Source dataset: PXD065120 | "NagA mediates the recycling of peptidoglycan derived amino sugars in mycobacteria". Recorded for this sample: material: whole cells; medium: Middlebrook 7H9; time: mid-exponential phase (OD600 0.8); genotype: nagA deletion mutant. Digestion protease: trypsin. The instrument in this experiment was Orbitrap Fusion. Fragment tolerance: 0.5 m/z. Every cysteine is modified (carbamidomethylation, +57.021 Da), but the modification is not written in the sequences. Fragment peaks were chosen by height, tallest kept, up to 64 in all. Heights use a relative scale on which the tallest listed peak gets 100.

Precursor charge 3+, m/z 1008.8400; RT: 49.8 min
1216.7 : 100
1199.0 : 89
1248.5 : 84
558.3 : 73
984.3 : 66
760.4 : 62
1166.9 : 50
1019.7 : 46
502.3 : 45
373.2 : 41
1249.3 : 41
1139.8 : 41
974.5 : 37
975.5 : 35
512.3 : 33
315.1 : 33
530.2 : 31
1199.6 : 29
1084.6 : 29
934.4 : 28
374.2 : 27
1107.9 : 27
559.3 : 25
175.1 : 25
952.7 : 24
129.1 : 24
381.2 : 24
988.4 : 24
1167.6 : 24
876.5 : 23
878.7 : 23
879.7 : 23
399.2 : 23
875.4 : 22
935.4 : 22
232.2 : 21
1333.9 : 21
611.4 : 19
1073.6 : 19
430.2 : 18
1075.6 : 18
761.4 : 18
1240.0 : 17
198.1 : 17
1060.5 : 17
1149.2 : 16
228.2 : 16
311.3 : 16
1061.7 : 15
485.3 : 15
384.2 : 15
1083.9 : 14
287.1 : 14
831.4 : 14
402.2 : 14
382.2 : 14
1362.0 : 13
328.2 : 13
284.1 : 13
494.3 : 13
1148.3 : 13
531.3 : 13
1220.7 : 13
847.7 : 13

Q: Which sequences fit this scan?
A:
1. GASSGGIVTQEAPIHVSNVM[Oxidation]VVDSDGKPTR | 0.99

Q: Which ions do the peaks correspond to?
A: 1199.0 is y22++, 1248.5 is y23++, 558.3 is y5, 984.3 is y18++, 760.4 is y7, 1019.7 is y19++, 373.2 is y3, 974.5 is y9, 512.3 is b7-H2O, 315.1 is b8++, 530.2 is b7, 559.3 is y5 isotope, 175.1 is y1, 129.1 is b2, 399.2 is b6-H2O, 875.4 is y8, 1073.6 is y10, 1075.6 is b22++, 761.4 is y7 isotope, 198.1 is b3-H2O, 1362.0 is y26++, 494.3 is b11++, 1148.3 is y21++, 531.3 is b7 isotope, 1220.7 is y11